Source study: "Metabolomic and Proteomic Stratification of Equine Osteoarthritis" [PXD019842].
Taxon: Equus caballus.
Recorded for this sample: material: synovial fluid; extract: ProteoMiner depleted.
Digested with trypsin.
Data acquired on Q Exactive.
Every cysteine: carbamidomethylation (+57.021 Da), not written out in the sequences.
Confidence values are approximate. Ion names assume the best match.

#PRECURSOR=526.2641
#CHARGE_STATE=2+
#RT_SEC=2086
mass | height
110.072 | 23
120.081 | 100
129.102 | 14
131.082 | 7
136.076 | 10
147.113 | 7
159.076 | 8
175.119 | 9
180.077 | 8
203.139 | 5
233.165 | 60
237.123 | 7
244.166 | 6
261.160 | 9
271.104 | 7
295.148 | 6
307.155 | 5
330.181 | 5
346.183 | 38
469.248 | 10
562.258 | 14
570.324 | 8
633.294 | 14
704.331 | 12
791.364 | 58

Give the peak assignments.
120.081,Imm-F
233.165,a2
791.364,y8
346.183,y3
633.294,y6
562.258,y5
704.331,y7
175.119,y1
261.160,b2
159.076,int SA
131.082,int SA-CO
330.181,b3-H2O

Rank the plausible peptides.
FLSAATDGNR
Reliability: 0.99